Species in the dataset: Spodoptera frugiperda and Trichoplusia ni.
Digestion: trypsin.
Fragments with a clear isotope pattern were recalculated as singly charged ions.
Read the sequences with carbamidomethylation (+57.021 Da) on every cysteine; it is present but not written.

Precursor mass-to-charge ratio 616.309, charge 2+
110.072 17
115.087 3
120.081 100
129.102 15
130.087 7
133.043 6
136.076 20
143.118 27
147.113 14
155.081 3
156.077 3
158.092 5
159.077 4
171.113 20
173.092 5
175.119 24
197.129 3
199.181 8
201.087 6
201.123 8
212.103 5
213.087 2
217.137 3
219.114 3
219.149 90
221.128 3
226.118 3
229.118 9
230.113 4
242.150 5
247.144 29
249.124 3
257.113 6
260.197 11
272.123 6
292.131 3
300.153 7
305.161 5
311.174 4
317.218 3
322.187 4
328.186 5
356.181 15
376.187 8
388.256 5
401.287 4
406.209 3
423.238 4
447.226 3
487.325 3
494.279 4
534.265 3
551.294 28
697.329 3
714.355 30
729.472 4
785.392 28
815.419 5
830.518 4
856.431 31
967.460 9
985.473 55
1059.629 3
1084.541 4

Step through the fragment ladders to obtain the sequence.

The precursor m/z of 616.309 at charge 2+ translates to a neutral mass of 1230.603 Da.

Series: y; read from: C-terminus; start: water plus a proton (19.018):
y1 175.119: +156.101 = R
y2 322.187: +147.068 = F
y3 423.238: +101.051 = T
y(n) 551.294: +128.056 = a gap that could be Q, or A + G
y(n) 714.355: +163.061 = Y
y(n) 785.392: +71.037 = A
y(n) 856.431: +71.039 = A
y(n) 985.473: +129.042 = E
y(n) 1084.541: +99.068 = V
MH+ exceeds the last y ion by 147.07, corresponding to F

Here is the b series, read from the N-terminus and starting from a proton (1.007):
b2 247.144: +246.137 = a gap that could be F + V
b3 376.187: +129.043 = E
b4 447.226: +71.039 = A

So far the sequence reads FVEAAY<128.056>TFR, with masses in place of the unread parts.

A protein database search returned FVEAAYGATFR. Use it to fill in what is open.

GA weighs 128.059, for the gap of 128.056.
Peptide mass: 1230.603 Da (calculated).

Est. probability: 99%
Interpreted peaks:
120.081  imm F
136.076  imm Y
155.081  internal AT-H2O
158.092  y1-NH3
173.092  internal AT
175.119  y1
201.087  internal EA
201.123  internal VE-CO
212.103  internal GAT-H2O
219.149  a2
221.128  internal TF-CO
229.118  internal VE
230.113  internal GAT
247.144  b2
249.124  internal TF
272.123  internal EAA
292.131  internal AYG
305.161  y2-NH3
322.187  y2
376.187  b3
406.209  y3-NH3
423.238  y3
447.226  b4
534.265  y5-NH3
551.294  y5
697.329  y6-NH3
714.355  y6
785.392  y7
856.431  y8
967.460  y9-H2O
985.473  y9
1084.541  y10